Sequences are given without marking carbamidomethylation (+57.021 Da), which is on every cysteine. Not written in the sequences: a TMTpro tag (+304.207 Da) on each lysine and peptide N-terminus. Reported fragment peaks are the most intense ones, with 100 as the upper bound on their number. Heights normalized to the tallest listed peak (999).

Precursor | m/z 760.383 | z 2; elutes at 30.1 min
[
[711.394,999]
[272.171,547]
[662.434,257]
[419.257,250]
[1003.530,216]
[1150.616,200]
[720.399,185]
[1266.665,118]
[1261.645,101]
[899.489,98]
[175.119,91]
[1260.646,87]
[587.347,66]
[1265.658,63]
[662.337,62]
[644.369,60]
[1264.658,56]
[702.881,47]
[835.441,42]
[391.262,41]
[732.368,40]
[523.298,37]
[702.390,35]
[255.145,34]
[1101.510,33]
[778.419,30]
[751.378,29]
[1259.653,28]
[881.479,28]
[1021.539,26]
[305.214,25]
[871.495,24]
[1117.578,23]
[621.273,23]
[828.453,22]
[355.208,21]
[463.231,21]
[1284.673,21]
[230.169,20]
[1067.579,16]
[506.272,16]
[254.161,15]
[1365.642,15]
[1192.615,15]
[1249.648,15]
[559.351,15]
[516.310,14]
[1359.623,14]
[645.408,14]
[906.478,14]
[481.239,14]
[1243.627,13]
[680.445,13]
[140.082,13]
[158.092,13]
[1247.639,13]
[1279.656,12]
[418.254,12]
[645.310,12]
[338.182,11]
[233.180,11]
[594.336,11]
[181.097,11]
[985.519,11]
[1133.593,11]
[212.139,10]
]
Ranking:
  NPAGPSAPAT(ph)PR	confident
Modifications: phosphorylation on T10; Matched intensity: 68%; Bonds covered: 9 of 11; Protein: Sodium- and chloride-dependent GABA transporter 2 (SLC6A13, Q9NSD5); Precursor neutral mass: 1518.751 Da
What each peak is: 711.394 parent-H3PO4++; 272.171 y2+; 419.257 b1+; 1003.530 y11-H3PO4+; 1150.616 b10-H3PO4+; 899.489 b7+; 175.119 y1+; 587.347 b3+; 644.369 b4+; 835.441 y9-H3PO4+; 391.262 a1+; 523.298 y5-H3PO4+; 255.145 y2-NH3+; 1101.510 y11+; 778.419 y8-H3PO4+; 751.378 parent-H2O++; 881.479 b7-H2O+; 305.214 tag ion; 871.495 a7+; 621.273 y5+; 828.453 b6+; 355.208 y3-H3PO4+; 1067.579 b9+; 254.161 y2-H2O+; 559.351 a3+; 516.310 b2+; 906.478 y10-H3PO4+; 481.239 internal-PAGPSA; 158.092 y1-NH3+; 594.336 y6-H3PO4+

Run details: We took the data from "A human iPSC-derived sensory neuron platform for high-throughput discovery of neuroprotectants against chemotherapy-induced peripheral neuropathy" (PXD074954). Organism: Homo sapiens. The study builds a human iPSC-derived sensory neuron model of paclitaxel-induced axon degeneration and screens kinase inhibitors for neuroprotection, identifying STE20 kinases (MAP4K4, MINK1, TNIK) as targets. This dataset holds the 24 high-pH reversed-phase fractions of one TMTpro 18plex phosphoproteome multiplex, in which the compared conditions are mixed within each run. Recorded for this sample: run type: fraction series; extract: Fe-NTA phosphopeptide enrichment; fraction: 11. Proteolytic enzyme: trypsin. The spectra come from Orbitrap Ascend, and fragmentation was by HCD.